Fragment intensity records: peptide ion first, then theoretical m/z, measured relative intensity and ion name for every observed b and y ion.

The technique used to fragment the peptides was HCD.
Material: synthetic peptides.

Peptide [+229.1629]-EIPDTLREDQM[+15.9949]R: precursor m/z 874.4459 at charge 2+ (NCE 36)
[175.1190,31] "y_1"
[359.2128,100] "b_1"
[450.2129,14] "y_3"
[472.2969,66] "b_2"
[532.7613,7] "y_8++"
[592.3297,3] "b_8++"
[649.8431,31] "b_9++"
[684.3766,72] "b_4"
[695.3432,7] "y_11++"
[713.8724,7] "b_10++"
[785.4243,10] "b_5"
[787.3901,3] "b_11++"
[898.5083,10] "b_6"
[1054.6094,7] "b_7"
[1064.5153,3] "y_8"
[1183.6520,7] "b_8"
[1298.6790,66] "b_9"
[1426.7375,3] "b_10"

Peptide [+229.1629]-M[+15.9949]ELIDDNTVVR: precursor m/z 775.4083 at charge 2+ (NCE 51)
[175.1190,100] "y_1"
[274.1874,14] "y_2"
[352.1903,1] "y_6++"
[373.2558,12] "y_3"
[377.2056,4] "b_1"
[474.3035,6] "y_4"
[506.2482,12] "b_2"
[588.3464,40] "y_5"
[619.3323,6] "b_3"
[703.3734,20] "y_6"
[818.4003,4] "y_7"
[931.4843,2] "y_8"
[1044.5684,1] "y_9"

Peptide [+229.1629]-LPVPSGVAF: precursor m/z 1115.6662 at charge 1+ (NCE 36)
[166.0863,1] "y_1"
[237.1234,7] "y_2"
[343.2543,100] "b_1"
[440.3070,50] "b_2"
[539.3754,51] "b_3"
[577.2980,27] "y_6"
[676.3665,2] "y_7"
[723.4603,5] "b_5"
[773.4192,3] "y_8"
[780.4817,11] "b_6"
[879.5501,5] "b_7"
[950.5872,2] "b_8"

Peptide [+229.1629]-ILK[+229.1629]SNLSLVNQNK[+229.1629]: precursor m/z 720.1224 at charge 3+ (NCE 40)
[343.2543,28] "b_1"
[376.2757,34] "y_1"
[407.3018,12] "b_3++"
[450.8178,8] "b_4++"
[456.3383,13] "b_2"
[490.3187,32] "y_2"
[507.8392,58] "b_5++"
[564.3813,38] "b_6++"
[607.8973,100] "b_7++"
[618.3773,21] "y_3"
[664.4393,34] "b_8++"
[713.9735,15] "b_9++"
[732.4202,49] "y_4"
[770.9950,10] "b_10++"
[831.4886,26] "y_5"
[835.0243,3] "b_11++"
[852.0144,3] "y_11++"
[892.0457,2] "b_12++"
[900.6282,2] "b_4"
[908.5565,6] "y_12++"
[944.5726,11] "y_6"
[1014.6712,12] "b_5"
[1031.6046,16] "y_7"
[1127.7552,6] "b_6"
[1144.6887,9] "y_8"
[1214.7872,12] "b_7"
[1258.7317,3] "y_9"
[1327.8713,6] "b_8"
[1345.7637,5] "y_10"
[1426.9397,3] "b_9"
[1540.9827,3] "b_10"

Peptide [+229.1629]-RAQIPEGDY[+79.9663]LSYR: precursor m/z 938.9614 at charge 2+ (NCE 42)
[175.1190,100] "y_1"
[338.1823,27] "y_2"
[386.2713,38] "b_1"
[425.2143,20] "y_3"
[457.3084,16] "b_2"
[462.7769,7] "b_6++"
[491.2876,3] "b_7++"
[538.2984,6] "y_4"
[548.8011,54] "b_8++"
[585.3670,34] "b_3"
[670.3159,7] "b_9++"
[698.4510,17] "b_4"
[781.3280,30] "y_5"
[924.5464,8] "b_6"
[953.3765,14] "y_7"
[1096.5948,30] "b_8"
[1179.4718,13] "y_9"
[1491.6516,2] "y_12"

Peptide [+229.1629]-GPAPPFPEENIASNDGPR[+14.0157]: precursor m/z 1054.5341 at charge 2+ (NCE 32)
[189.1346,6] "y_1"
[286.1874,2] "y_2"
[287.1917,15] "b_1"
[343.2088,100] "y_3"
[384.2444,5] "b_2"
[455.2816,66] "b_3"
[458.2358,1] "y_4"
[552.3343,5] "b_4"
[572.2787,1] "y_5"
[656.8101,1] "y_12++"
[659.3107,2] "y_6"
[730.3478,4] "y_7"
[778.8706,1] "y_14++"
[796.4555,17] "b_6"
[827.3970,29] "y_15++"
[843.4319,1] "y_8"
[957.4749,3] "y_9"
[1022.5508,3] "b_8"
[1086.5175,3] "y_10"
[1151.5934,2] "b_9"
[1265.6364,2] "b_10"
[1312.6128,13] "y_12"
[1378.7205,2] "b_11"
[1449.7576,1] "b_12"
[1459.6812,1] "y_13"
[1556.7340,5] "y_14"
[1653.7867,11] "y_15"
[1765.8595,8] "b_15"
[1821.8766,1] "y_17"
[1822.8809,2] "b_16"

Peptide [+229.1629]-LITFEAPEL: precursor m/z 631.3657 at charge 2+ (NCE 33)
[132.1019,2] "y_1"
[261.1445,6] "y_2"
[343.2543,9] "b_1"
[358.1973,91] "y_3"
[429.2344,7] "y_4"
[456.3383,14] "b_2"
[557.3860,17] "b_3"
[704.4544,19] "b_4"
[833.4970,90] "b_5"
[904.5341,100] "b_6"
[1130.6295,5] "b_8"

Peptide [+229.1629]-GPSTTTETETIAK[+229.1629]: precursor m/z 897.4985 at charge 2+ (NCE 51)
[287.1917,100] "b_1"
[376.2757,56] "y_1"
[384.2444,13] "b_2"
[447.3128,44] "y_2"
[471.2765,43] "b_3"
[560.3969,11] "y_3"
[572.3242,39] "b_4"
[673.3718,32] "b_5"
[774.4195,20] "b_6"
[903.4621,24] "b_7"
[1004.5098,5] "b_8"
[1133.5524,6] "b_9"

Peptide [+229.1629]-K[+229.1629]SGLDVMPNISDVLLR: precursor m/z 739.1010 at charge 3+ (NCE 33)
[175.1190,14] "y_1"
[422.7865,5] "b_4++"
[480.2999,100] "b_5++"
[500.3555,19] "y_4"
[513.8007,10] "y_9++"
[529.8342,48] "b_6++"
[595.3544,52] "b_7++"
[700.9022,10] "b_9++"
[702.4145,14] "y_6"
[815.4985,5] "y_7"
[858.4738,14] "b_12++"
[929.5414,5] "y_8"
[959.5926,10] "b_5"
[1026.5942,38] "y_9"
[1058.6610,5] "b_6"
[1157.6348,5] "y_10"
[1189.7015,10] "b_7"
[1256.7031,5] "y_11"

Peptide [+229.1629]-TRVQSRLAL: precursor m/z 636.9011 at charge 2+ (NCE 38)
[132.1019,10] "y_1"
[203.1390,20] "y_2"
[331.2179,9] "b_1"
[357.7266,6] "b_4++"
[401.2426,3] "b_5++"
[471.7958,12] "y_8++"
[472.3242,9] "y_4"
[479.2932,100] "b_6++"
[487.3190,19] "b_2"
[535.8352,31] "b_7++"
[559.3562,50] "y_5"
[571.3538,79] "b_8++"
[586.3874,5] "b_3"
[687.4148,10] "y_6"
[714.4460,5] "b_4"
[786.4832,32] "y_7"
[801.4780,9] "b_5"
[1070.6632,4] "b_7"

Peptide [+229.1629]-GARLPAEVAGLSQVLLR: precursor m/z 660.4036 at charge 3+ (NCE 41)
[175.1190,88] "y_1"
[257.6686,52] "b_3++"
[287.1917,8] "b_1"
[288.2030,14] "y_2"
[314.2106,3] "b_4++"
[358.2288,14] "b_2"
[362.7370,5] "b_5++"
[398.2556,10] "b_6++"
[401.2871,15] "y_3"
[462.7769,72] "b_7++"
[500.3555,14] "y_4"
[512.3110,24] "b_8++"
[514.3299,9] "b_3"
[547.8296,28] "b_9++"
[576.3403,100] "b_10++"
[627.4139,3] "b_4"
[628.4141,12] "y_5"
[632.8824,41] "b_11++"
[676.3984,34] "b_12++"
[676.8984,19] "y_13++"
[715.4461,35] "y_6"
[740.4277,26] "b_13++"
[789.9619,3] "b_14++"
[795.5038,3] "b_6"
[811.4910,1] "y_15++"
[828.5302,9] "y_7"
[885.5516,42] "y_8"
[903.0460,3] "b_16++"
[924.5464,24] "b_7"
[956.5887,53] "y_9"
[1023.6149,6] "b_8"
[1055.6571,27] "y_10"
[1094.6520,5] "b_9"
[1151.6735,22] "b_10"
[1184.6997,12] "y_11"
[1255.7368,8] "y_12"
[1264.7574,3] "b_11"
[1351.7896,6] "b_12"
[1352.7897,36] "y_13"
[1465.8737,7] "y_14"
[1479.8481,2] "b_13"

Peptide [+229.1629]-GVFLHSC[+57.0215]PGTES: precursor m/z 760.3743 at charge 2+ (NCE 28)
[336.1401,2] "y_3"
[386.2601,5] "b_2"
[435.7554,8] "b_6++"
[490.2144,100] "y_5"
[515.7707,33] "b_7++"
[533.3285,10] "b_3"
[564.2971,5] "b_8++"
[592.8078,21] "b_9++"
[643.3317,22] "b_10++"
[646.4125,25] "b_4"
[650.2450,13] "y_6"
[707.8530,61] "b_11++"
[737.2770,3] "y_7"
[783.4715,34] "b_5"
[870.5035,23] "b_6"
[874.3359,4] "y_8"
[1030.5342,47] "b_7"